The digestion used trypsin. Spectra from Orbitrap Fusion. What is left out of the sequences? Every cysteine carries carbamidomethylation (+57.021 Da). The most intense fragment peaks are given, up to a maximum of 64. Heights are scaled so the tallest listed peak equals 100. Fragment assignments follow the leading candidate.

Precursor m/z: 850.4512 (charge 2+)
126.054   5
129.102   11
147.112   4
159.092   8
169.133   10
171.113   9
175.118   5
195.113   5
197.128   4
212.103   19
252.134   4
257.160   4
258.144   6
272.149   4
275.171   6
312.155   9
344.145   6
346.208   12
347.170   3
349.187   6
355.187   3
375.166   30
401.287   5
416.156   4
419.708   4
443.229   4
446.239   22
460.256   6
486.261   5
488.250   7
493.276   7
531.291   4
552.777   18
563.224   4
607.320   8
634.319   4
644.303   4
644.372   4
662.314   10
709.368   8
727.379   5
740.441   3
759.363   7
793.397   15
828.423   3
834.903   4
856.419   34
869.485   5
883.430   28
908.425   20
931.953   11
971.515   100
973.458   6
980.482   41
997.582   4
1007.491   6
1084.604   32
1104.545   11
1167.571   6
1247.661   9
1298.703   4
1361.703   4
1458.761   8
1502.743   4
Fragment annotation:
- 971.52: y8+
- 1084.60: y9+
- 375.17: int PNY
- 171.11: b2+
- 1247.66: y10+
- 1458.76: y12+
- 488.25: int PNYL
- 1167.57: b11-NH3+
- 401.29: y3+
- 486.26: y8++
- 175.12: y1+
- 1361.70: y11+
- 644.37: y5+
Peptide matches:
1. VAAPNYLPTEQDILR, probability 99%
Mods: none
Mass error: -3.7 ppm
Bond coverage: 9 of 14
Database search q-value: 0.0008
Measured neutral mass: 1698.888 Da
Order taken from the database: V1-A2, P8-E10, Q11-D12